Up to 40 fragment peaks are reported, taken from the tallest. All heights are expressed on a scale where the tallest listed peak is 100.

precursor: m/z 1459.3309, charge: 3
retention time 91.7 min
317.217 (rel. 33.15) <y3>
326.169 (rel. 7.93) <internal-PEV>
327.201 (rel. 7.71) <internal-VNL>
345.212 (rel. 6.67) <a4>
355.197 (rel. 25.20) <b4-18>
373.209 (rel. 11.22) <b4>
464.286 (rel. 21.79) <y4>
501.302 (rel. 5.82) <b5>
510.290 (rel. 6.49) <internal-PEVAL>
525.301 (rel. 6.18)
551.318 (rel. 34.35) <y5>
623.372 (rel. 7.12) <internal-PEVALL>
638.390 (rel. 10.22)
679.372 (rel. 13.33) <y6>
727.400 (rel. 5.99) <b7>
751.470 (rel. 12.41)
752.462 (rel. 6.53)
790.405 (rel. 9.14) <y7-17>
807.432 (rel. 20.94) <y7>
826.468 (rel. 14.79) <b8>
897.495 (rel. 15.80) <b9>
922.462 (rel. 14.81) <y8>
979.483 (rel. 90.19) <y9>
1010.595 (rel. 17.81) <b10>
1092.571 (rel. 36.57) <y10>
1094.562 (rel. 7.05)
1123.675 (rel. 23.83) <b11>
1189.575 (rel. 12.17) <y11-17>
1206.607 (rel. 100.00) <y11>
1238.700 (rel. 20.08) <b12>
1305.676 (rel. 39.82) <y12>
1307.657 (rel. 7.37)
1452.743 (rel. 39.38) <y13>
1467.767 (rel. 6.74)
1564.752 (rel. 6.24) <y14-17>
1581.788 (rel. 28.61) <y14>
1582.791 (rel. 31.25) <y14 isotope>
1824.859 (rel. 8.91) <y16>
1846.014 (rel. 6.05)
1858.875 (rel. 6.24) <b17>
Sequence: TASIKPEVALLDTQDM[+15.9949]ENM[+15.9949]SDDDGWEFVNLGDQQSFGIK (99%)
Modifications: oxidation on M16 and oxidation on M19; Formula: C187H287N47O70S2; Calculated mass: 4374.9784 Da; Precursor error: -1.7 ppm; Bonds covered: 22 of 38; Protein: Importin-5 (IPO5, O00410); Species: Homo sapiens; Observed mass: 4374.971 Da; Stretches of unproven order: T1-I4, P6-E7, T13-E17, N18-D23, G24-W25, G37-K39

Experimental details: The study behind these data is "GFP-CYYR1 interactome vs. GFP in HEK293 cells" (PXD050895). In terms of species, the sample is from Homo sapiens. The proteins were cleaved with trypsin. Acquired on Q Exactive HF-X with HCD.